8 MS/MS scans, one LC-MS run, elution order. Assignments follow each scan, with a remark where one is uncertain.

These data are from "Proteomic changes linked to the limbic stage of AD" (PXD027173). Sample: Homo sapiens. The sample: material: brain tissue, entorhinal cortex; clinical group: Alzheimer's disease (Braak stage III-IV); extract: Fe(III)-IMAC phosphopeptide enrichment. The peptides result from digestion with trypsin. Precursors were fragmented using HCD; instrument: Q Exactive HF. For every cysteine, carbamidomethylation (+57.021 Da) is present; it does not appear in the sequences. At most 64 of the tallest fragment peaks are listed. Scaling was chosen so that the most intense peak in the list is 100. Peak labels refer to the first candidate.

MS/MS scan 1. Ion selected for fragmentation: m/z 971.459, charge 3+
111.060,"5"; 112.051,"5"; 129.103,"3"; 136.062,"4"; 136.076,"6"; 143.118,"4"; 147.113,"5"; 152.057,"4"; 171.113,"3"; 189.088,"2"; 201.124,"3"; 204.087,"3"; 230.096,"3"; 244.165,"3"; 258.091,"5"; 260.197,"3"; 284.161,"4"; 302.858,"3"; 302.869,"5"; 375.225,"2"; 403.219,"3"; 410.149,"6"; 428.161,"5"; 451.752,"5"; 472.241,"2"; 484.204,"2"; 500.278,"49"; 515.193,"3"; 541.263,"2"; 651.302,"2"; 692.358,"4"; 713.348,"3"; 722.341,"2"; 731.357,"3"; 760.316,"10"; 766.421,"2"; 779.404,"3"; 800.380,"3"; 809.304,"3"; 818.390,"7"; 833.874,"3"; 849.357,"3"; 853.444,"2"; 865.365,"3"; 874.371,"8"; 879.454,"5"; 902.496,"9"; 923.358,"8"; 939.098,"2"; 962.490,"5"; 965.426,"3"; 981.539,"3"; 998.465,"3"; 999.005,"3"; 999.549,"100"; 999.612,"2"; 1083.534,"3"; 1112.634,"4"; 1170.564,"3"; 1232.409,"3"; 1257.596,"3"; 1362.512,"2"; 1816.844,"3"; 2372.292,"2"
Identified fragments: 147.113 y1 +K, 692.358 y7, 902.496 y9 +PI, 451.752 y9^2+, 999.549 y10 +P, 500.278 y10^2+, 1112.634 y11 +L, 779.404 y15^2+, 999.005 y20^2+, 189.088 b2 +ST, 403.219 b4 +LT, 129.103 y1-H2O, 201.124 y2-NH3, 981.539 y10-H2O, 284.161 b3-H2O, 472.241 b5-H2O, 731.357 b8-H2O, 818.390 b9-H3PO4, 1083.534 b12-H3PO4, 1170.564 b13-H3PO4, 1257.596 b14-H3PO4, 375.225 a4, 230.096 PC-CO internal, 258.091 PC internal
Proposed peptide: STLTSSTAS(+79.97)PPASSPCSTLPPISTNATAK [0.55] / STLTS(+79.97)STASPPASSPCSTLPPISTNATAK [0.10] / STLTSS(+79.97)TASPPASSPCSTLPPISTNATAK [0.10] / STLTSST(+79.97)ASPPASSPCSTLPPISTNATAK [0.10]
These differ only in where the modification sits.

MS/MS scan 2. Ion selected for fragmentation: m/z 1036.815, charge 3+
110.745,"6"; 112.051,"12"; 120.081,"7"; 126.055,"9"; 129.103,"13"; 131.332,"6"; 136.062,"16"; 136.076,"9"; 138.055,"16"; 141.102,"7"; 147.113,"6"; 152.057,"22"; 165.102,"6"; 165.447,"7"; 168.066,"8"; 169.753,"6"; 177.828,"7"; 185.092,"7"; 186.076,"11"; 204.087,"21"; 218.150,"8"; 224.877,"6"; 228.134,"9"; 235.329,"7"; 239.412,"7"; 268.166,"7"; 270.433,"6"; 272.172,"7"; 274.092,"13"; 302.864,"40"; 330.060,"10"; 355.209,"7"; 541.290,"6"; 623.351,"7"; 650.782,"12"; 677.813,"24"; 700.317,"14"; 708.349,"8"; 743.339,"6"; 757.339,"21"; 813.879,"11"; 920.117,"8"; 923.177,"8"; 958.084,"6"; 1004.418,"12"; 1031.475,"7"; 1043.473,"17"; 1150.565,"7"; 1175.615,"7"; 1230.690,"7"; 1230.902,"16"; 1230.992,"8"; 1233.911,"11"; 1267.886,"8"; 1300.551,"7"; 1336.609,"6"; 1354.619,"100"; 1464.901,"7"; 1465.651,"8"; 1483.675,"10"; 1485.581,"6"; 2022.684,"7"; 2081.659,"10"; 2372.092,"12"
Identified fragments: 147.113 y1 +K, 218.150 y2 +A, 355.209 y3 +H, 541.290 y4 +W, 1043.473 y9, 1354.619 y12 +PDV, 677.813 y12^2+, 185.092 b2 +SP, 1300.551 b13, 650.782 b13^2+, 700.317 b14^2+ +V, 757.339 b15^2+ +N, 813.879 b16^2+ +I, 129.103 y1-H2O, 1336.609 y12-H2O, 1465.651 y13-NH3, 708.349 b15-H3PO4^2+, 268.166 PAV internal, 623.351 PAVNIQ internal
Proposed peptide: SPS(+79.97)PTVHASSTPAVNIQPDVSGGWDWHAK [0.40] / SPSPTVHASST(+79.97)PAVNIQPDVSGGWDWHAK [0.10] / SPSPTVHAS(+79.97)STPAVNIQPDVSGGWDWHAK [0.10] / S(+79.97)PSPTVHASSTPAVNIQPDVSGGWDWHAK [0.10]
These differ only in where the modification sits.

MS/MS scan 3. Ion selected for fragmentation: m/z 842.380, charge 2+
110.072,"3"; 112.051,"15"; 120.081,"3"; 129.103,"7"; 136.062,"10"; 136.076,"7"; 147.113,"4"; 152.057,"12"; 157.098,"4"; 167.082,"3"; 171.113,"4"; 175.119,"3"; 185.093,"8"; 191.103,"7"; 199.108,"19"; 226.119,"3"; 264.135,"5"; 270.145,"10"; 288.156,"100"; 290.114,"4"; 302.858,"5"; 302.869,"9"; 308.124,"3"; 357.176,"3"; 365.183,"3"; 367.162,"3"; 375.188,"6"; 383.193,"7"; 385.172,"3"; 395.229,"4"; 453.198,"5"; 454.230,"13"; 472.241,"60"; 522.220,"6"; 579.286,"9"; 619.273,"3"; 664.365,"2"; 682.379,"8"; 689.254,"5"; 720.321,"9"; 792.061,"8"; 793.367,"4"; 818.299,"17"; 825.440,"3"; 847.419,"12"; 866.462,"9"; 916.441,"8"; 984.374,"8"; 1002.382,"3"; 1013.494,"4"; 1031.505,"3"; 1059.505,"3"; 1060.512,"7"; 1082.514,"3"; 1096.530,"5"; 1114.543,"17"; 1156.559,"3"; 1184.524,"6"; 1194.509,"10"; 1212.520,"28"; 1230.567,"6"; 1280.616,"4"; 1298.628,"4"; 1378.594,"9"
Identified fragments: 191.103 y2 +TA, 288.156 y3 +P, 375.188 y4 +S, 472.241 y5 +P, 682.379 y7 +PL, 866.462 y9 +PS, 199.108 b2 +TP, 689.254 b6, 818.299 b7 +E, 1002.382 b9 +PS, 1212.520 b11 +PL, 270.145 y3-H2O, 357.176 y4-H2O, 454.230 y5-H2O, 664.365 y7-H2O, 365.183 b4-H3PO4, 720.321 b7-H3PO4, 984.374 b9-H2O, 1114.543 b11-H3PO4, 1194.509 b11-H2O, 1298.628 b13-H3PO4, 1378.594 b13-H2O, 171.113 a2, 1184.524 a11, 157.098 PS-CO internal, 167.082 PS-H2O internal, 185.093 PS internal, 383.193 PSPT internal, 395.229 PSPL internal, 453.198 PPEE internal
Proposed peptide: TPS(+79.97)PPEEPSPLPSPTA [0.95]

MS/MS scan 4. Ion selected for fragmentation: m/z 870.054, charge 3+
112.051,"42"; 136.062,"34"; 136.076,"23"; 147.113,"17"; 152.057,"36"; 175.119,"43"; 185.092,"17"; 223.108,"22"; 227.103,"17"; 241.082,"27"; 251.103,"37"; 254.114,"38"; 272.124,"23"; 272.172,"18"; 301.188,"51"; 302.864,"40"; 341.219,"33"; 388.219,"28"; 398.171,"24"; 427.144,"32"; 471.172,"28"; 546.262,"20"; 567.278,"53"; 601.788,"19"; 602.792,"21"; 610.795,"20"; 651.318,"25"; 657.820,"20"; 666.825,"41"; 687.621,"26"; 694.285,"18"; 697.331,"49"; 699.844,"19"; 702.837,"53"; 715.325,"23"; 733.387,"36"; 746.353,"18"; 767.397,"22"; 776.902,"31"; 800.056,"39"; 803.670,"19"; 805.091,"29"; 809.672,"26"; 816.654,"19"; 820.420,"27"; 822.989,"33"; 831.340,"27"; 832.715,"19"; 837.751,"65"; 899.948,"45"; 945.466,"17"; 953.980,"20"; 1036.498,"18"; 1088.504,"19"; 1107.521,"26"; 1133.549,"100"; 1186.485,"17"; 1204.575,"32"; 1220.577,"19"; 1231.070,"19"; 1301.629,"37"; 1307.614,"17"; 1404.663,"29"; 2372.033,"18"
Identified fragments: 147.113 y1 +K, 301.188 y3 +PG, 388.219 y4 +S, 733.387 y7 +PTF, 820.420 y8 +S, 1036.498 y10 +SE, 1133.549 y11 +P, 567.278 y11^2+, 1220.577 y12 +S, 610.795 y12^2+, 1307.614 y13 +S, 1404.663 y14 +P, 702.837 y14^2+, 746.353 y15^2+ +S, 899.948 y18^2+ +PPL, 251.103 b2 +SY, 398.171 b3 +F, 601.788 y12-H2O^2+, 1186.485 b11-H2O, 223.108 a2, 254.114 SPS-H2O internal, 272.124 SPS internal, 136.076 immonium Y
Proposed peptide: SYFASSS(+79.97)PPLSPSSPSESPTFSPGK [0.55] / SYFAS(+79.97)SSPPLSPSSPSESPTFSPGK [0.30] / SYFASS(+79.97)SPPLSPSSPSESPTFSPGK [0.10]
These differ only in where the modification sits.

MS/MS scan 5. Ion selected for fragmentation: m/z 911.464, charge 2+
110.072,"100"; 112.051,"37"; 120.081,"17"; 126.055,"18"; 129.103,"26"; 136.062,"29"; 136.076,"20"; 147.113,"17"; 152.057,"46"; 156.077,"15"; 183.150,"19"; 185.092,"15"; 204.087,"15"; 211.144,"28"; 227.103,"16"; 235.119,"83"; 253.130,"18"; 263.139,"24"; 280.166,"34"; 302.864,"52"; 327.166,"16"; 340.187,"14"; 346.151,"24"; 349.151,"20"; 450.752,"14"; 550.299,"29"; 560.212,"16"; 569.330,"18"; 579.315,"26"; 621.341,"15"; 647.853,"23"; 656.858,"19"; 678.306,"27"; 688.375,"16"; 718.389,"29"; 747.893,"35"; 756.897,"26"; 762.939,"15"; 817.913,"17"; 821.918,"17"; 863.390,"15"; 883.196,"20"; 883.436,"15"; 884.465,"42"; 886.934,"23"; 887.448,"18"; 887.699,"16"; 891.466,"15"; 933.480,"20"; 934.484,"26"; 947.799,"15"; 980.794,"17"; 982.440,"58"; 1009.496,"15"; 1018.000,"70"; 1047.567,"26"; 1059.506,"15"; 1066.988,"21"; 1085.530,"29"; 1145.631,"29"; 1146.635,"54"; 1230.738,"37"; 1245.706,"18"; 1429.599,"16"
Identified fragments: 156.077 y1 +H, 253.130 y2 +P, 550.299 y5 +PIS, 621.341 y6 +A, 718.389 y7 +P, 933.480 y9 +SQ, 1145.631 y11 +VI, 235.119 y2-H2O, 560.212 b5-H2O, 579.315 b6-H3PO4, 110.072 immonium H
Proposed peptide: EAS(+79.97)PLVVISQPAPISPH [0.75]

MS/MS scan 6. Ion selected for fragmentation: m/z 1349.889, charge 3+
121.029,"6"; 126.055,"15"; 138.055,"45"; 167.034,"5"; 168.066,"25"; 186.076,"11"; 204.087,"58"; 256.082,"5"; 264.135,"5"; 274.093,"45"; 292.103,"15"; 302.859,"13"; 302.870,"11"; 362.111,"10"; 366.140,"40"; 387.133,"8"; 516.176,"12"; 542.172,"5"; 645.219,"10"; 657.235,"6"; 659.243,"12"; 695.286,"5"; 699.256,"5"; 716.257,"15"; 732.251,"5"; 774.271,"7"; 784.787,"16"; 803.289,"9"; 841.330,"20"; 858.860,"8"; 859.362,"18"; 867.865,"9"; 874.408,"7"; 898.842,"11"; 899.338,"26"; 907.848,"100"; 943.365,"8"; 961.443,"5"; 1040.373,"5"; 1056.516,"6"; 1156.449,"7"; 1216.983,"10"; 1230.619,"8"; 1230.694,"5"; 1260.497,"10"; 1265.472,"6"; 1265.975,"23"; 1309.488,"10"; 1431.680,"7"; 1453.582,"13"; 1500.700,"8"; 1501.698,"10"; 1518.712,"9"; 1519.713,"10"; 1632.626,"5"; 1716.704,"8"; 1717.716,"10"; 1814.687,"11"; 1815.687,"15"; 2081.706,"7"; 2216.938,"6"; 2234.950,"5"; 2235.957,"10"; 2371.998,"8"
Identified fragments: 1156.449 y10, 1453.582 y13 +PAE, 1814.687 y16 +PPS(+79.97), 907.848 y16^2+, 943.365 y17^2+ +A, 1265.472 y22^2+, 874.408 b9, 961.443 b10 +S, 1431.680 b14, 1518.712 b15 +S, 1716.704 y16-H3PO4, 858.860 y16-H3PO4^2+, 898.842 y16-H2O^2+, 899.338 y16-NH3^2+, 1056.516 b11-H2O, 1500.700 b15-H2O, 2216.938 b21-NH3, 362.111 PPS(+79.97) internal, 387.133 PCE internal, 516.176 PCEE internal, 645.219 PCEEE internal, 659.243 PPS(+79.97)PAE internal, 716.257 PCEEEA internal, 1501.698 b15-H2O isotope, 1519.713 b15 isotope, 1717.716 y16-H3PO4 isotope, 1815.687 y16 isotope
Proposed peptide: AASGITNQMSIDELSPCEEEAPPS(+79.97)PAEDEHNQN(+0.98)GNLD [0.45] / AASGITNQMSIDELSPCEEEAPPS(+79.97)PAEDEHNQNGN(+0.98)LD [0.05] / AASGITNQMSIDELSPCEEEAPPS(+79.97)PAEDEHN(+0.98)QNGNLD [0.05]

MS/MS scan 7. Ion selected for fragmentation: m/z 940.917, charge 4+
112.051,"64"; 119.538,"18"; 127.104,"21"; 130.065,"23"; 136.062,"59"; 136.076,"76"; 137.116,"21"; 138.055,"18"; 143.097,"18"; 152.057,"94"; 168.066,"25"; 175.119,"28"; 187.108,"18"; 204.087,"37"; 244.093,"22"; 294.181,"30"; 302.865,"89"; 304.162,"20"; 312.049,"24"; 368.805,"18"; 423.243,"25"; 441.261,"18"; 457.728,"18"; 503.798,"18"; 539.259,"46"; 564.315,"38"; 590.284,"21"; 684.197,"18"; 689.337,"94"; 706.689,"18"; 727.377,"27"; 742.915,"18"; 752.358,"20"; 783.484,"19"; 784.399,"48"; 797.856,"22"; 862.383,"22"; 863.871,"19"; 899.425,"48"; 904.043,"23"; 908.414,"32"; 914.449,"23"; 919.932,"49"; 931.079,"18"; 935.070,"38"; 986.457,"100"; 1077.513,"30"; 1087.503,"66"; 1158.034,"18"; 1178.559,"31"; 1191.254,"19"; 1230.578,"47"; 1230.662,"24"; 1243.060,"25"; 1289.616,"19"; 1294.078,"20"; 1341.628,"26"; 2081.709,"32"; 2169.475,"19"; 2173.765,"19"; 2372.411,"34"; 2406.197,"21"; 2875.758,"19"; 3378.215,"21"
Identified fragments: 175.119 y1 +R, 304.162 y2 +E, 564.315 y4 +FL, 727.377 y5 +Y, 784.399 y6 +G, 899.425 y7 +N(+0.98), 986.457 y8 +S, 1087.503 y9 +T, 689.337 b6, 914.449 b8 +PQ, 457.728 b8^2+, 1077.513 b9 +Y, 539.259 b9^2+, 1178.559 b10 +T, 1341.628 b11 +Y, 1243.060 y21-H3PO4^2+, 294.181 PPV internal, 136.076 immonium Y
Proposed peptide: RPYTGNPQYTYNNWSPPVQS(+79.97)NETSN(+0.98)GYFLER [0.90]

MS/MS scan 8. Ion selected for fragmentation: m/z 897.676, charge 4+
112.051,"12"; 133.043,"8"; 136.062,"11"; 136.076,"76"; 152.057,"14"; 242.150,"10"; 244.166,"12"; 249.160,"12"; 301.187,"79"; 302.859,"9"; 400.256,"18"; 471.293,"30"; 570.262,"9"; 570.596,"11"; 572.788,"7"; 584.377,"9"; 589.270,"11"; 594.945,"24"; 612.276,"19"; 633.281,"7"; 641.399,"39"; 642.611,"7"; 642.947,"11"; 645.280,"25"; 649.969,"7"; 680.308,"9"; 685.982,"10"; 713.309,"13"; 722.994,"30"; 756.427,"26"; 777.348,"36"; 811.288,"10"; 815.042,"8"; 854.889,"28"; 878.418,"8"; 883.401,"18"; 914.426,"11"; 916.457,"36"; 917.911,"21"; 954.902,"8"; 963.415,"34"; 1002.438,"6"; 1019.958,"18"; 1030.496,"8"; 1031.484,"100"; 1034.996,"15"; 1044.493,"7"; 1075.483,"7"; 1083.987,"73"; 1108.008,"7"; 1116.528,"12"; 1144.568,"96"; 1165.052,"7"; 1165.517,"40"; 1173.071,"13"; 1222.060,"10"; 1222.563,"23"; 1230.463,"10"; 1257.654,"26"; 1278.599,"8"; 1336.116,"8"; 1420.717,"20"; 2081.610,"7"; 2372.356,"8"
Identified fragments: 244.166 y2 +PK, 301.187 y3 +G, 400.256 y4 +V, 471.293 y5 +A, 584.377 y6 +I, 641.399 y7 +G, 756.427 y8 +N(+0.98), 916.457 y9 +C, 1031.484 y10 +D, 1144.568 y11 +L, 572.788 y11^2+, 1257.654 y12 +I, 1420.717 y13 +Y, 811.288 b7, 645.280 b11^2+, 854.889 b15^2+, 570.262 b15^3+, 883.401 b16^2+ +G, 589.270 b16^3+, 963.415 b17^2+ +C, 642.611 b17^3+, 1019.958 b18^2+ +L, 680.308 b18^3+, 1083.987 b19^2+ +Q, 722.994 b19^3+, 1165.517 b20^2+ +Y, 777.348 b20^3+, 1222.060 b21^2+ +I, 815.042 b21^3+, 1278.599 b22^2+ +L, 1336.116 b23^2+ +D, 713.309 b7-H3PO4, 914.426 b17-H3PO4^2+, 954.902 b17-NH3^2+, 1034.996 b19-H3PO4^2+, 1075.483 b19-NH3^2+, 1116.528 b20-H3PO4^2+, 1173.071 b21-H3PO4^2+, 242.150 LQ internal, 133.043 immonium C(cam), 136.076 immonium Y, 570.596 b15^3+ isotope, 642.947 b17^3+ isotope, 1222.563 b21^2+ isotope
Proposed peptide: DPDSSKT(+79.97)PPQRPPPQGCLQYILDCN(+0.98)GIAVGPK with an M+1 precursor [0.90]